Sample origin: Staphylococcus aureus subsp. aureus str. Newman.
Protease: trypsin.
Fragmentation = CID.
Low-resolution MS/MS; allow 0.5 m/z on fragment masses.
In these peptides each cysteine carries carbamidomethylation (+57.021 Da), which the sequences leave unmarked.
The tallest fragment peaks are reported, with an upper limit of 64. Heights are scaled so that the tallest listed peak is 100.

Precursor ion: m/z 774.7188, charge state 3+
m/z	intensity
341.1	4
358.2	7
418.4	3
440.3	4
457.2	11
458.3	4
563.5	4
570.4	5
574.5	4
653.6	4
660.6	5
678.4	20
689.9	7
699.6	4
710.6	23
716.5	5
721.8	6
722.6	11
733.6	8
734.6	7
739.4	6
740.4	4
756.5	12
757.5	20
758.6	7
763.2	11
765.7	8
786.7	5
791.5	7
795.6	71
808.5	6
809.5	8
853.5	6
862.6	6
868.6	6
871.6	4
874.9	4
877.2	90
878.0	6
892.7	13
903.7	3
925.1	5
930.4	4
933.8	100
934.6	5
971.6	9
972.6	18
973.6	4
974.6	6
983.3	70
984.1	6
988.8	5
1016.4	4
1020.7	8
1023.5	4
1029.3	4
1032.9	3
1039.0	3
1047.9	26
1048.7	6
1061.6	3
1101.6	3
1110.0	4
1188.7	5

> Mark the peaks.
y4 (418.4) | y6 (574.5) | y8 (862.6) | y12++ (653.6) | y13++ (710.6) | y15++ (795.6) | y16++ (877.2) | y17++ (933.8) | y18++ (983.3) | y19++ (1047.9) | b3 (358.2) | b4 (457.2) | b5 (570.4) | b6 (733.6) | b18++ (988.8) | b4-NH3 (440.3) | b4 isotope (458.3)

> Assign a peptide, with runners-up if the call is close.
1. NNEVLYGINKEGEQCGVASLK, 99%

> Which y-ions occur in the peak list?
y4, y6, y8, y12, y13, y15, y16, y17, y18 and y19.

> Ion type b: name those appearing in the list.
b3, b4, b5, b6 and b18.

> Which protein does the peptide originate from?
Uncharacterized protein SAV1921 (SAV1921, Q99SW6), residues 47 to 67.

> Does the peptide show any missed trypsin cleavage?
The number of missed sites is 1: after K10.